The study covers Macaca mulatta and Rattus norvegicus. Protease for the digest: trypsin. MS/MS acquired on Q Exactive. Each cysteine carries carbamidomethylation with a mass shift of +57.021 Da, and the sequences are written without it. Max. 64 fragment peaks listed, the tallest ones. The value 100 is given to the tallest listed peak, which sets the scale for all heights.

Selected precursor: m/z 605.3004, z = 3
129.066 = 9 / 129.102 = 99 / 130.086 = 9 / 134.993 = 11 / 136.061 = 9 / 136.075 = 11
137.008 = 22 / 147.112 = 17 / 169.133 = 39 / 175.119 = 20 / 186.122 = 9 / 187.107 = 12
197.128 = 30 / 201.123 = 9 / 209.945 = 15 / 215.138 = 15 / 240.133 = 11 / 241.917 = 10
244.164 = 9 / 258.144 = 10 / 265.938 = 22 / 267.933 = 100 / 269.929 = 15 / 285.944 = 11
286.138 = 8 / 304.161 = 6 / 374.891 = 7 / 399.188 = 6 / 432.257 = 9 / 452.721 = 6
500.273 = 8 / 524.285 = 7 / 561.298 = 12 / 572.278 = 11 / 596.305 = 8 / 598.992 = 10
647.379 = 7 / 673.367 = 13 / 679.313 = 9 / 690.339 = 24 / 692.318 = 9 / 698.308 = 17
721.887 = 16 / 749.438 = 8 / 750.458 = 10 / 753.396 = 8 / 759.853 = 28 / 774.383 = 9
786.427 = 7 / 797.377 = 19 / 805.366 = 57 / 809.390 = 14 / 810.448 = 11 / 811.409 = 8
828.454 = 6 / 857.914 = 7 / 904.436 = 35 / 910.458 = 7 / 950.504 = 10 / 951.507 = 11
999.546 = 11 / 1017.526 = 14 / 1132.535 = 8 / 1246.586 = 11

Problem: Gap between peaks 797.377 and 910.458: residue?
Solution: The difference is 113.081, which corresponds to leucine or isoleucine (L/I), residue mass 113.084.

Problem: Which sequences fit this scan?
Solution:
* VPVGSQNDLVDEEKER | almost certain

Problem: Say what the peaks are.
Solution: 805.366 = y6, 169.133 = a2, 904.436 = y7, 197.128 = b2, 759.853 = y13^2, 690.339 = y5, 175.119 = y1, 797.377 = b8, 809.390 = y14^2, 1017.526 = y8, 561.298 = y4, 572.278 = y15^3, 1246.586 = y10, 432.257 = y3, 679.313 = y11-NH3^2, 1132.535 = y9, 857.914 = y15^2, 910.458 = b9, 304.161 = y2, 452.721 = y7^2